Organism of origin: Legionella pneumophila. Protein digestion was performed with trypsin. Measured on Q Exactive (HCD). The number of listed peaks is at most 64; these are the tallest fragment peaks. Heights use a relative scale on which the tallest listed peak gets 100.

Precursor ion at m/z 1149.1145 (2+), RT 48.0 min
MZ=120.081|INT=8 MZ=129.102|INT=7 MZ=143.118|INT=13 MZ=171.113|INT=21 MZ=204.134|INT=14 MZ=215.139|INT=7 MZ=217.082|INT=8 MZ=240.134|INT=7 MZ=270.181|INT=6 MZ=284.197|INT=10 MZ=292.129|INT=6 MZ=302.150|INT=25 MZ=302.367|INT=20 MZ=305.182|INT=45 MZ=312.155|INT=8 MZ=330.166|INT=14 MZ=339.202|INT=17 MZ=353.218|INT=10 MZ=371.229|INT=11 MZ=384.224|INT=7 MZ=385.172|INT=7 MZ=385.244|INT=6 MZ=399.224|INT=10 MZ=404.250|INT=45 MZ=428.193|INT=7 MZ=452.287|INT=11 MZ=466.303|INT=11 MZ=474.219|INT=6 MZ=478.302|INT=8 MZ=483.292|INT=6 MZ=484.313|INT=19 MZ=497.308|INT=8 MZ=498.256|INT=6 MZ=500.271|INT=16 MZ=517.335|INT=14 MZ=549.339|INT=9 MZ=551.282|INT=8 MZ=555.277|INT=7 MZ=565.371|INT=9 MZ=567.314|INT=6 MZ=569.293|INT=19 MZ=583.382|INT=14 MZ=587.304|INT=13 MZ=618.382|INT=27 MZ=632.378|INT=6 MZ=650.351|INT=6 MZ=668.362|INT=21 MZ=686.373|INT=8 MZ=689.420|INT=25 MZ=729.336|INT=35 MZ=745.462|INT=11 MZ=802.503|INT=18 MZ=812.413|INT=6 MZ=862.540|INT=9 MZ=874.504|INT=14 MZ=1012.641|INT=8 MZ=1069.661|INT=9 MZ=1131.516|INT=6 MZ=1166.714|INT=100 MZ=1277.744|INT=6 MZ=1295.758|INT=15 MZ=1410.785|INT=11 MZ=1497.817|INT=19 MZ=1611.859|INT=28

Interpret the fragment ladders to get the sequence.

The neutral mass is 2296.214 Da for the 2+ precursor at m/z 1149.1145.

Series: y; read from: C-terminus; start: water plus a proton (19.018):
y2 204.134: +185.116 = tentatively G + K, order unknown
y3 305.182: +101.048 = T
y4 404.250: +99.068 = V
y5 517.335: +113.085 = L/I
y6 618.382: +101.047 = T
y7 689.420: +71.038 = A
y8 802.503: +113.083 = L/I
y10 1012.641: +210.138 = tentatively L/I + P, order unknown
y11 1069.661: +57.020 = G
y12 1166.714: +97.053 = P
y13 1295.758: +129.044 = E
y14 1410.785: +115.027 = D
y15 1497.817: +87.032 = S
y16 1611.859: +114.042 = N
Gap between the last y ion and the whole peptide (MH+): 685.36 = a gap that this step does not resolve

b series, reading in from the N-terminus, initial value a proton (1.007):
b2 171.113: +170.106 = tentatively A + V, or G + L/I, order unknown
b3 284.197: +113.084 = L/I
b4 399.224: +115.027 = D
b5 500.271: +101.047 = T
b6 587.304: +87.033 = S
b7 686.373: +99.069 = V
b? 1131.516: +445.143 = a gap that this step does not resolve

Sequence with mass gaps: [gap 170.106]LDTSVNSDEPG[gap 210.138]LATLVT[gap 185.116]. I and L are not distinguished.

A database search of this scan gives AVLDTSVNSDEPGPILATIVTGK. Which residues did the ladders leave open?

170.106: AV, 170.106 by calculation
210.138: PI, 210.137 by calculation
185.116: GK, 185.116 by calculation
Calculated mass 2296.216 Da; observed 2296.214 Da.

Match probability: 0.99
Marked peaks:
- y12, 1166.714
- y3, 305.182
- y4, 404.250
- y16, 1611.859
- y6, 618.382
- y7, 689.420
- b2, 171.113
- b7-H2O, 668.362
- b6-H2O, 569.293
- y15, 1497.817
- y8, 802.503
- b5, 500.271
- y13, 1295.758
- y2, 204.134
- internal LDT, 330.166
- y5, 517.335
- a2, 143.118
- b6, 587.304
- a4, 371.229
- y14, 1410.785
- b3, 284.197
- b4, 399.224
- y11, 1069.661
- internal PGPILA, 549.339
- y10, 1012.641
- internal PGPIL, 478.302
- internal DT, 217.082
- b7, 686.373
- internal LDT-H2O, 312.155
- y1-H2O, 129.102
- internal TI, 215.139
- internal ATIV, 385.244
- b11, 1131.516
- y13-H2O, 1277.744